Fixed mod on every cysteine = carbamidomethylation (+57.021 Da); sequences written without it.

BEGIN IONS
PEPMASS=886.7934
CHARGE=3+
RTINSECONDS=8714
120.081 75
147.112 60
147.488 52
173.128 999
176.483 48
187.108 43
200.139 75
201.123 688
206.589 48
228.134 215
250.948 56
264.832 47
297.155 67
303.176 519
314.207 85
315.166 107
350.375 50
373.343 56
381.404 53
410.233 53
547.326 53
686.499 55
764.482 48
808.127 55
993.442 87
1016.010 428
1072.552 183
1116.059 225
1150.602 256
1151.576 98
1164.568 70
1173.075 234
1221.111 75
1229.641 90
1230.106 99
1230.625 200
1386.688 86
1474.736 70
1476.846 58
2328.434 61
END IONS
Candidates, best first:
* SILNSITEDVLSHVGTFQSVLDQR (fairly confident)
Formula: C115H188N32O40
Mass error: -2.9 ppm
Share of listed intensity explained: 77%
Bonds covered: 8 of 23
Protein: Origin recognition complex subunit 2 (Orc2, Q60862)
Location: 349-372
Protein's organism: Mus musculus
Precursor neutral mass: 2657.358 Da
Marked peaks: 303.176 [y2], 1150.602 [y10], 1386.688 [y12], 1016.010 [y18²⁺], 1116.059 [y20²⁺], 1173.075 [y21²⁺], 1229.641 [y22²⁺], 201.123 [b2], 314.207 [b3], 1072.552 [b10], 1164.568 [y21-NH3²⁺], 1221.111 [y22-NH3²⁺], 410.233 [b4-H2O], 173.128 [a2], 187.108 [internal SV], 200.139 [internal LN-CO], 228.134 [internal LN], 297.155 [internal LNS-H2O], 315.166 [internal LNS], 120.081 [Imm-F]

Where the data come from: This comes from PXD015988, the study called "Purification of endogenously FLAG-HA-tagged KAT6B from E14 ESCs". Sample: Mus musculus. The sample: strain: E14 embryonic stem cells; material: nuclear extract; genotype: endogenous N-terminal FLAG-HA-tagged Kat6b; treatment: FLAG affinity purification, bait KAT6B; extract: anti-FLAG pull-down eluate, in-gel trypsin digest. Enzyme: trypsin. The fragmentation method was HCD, and the measurements were made on Orbitrap Fusion Lumos.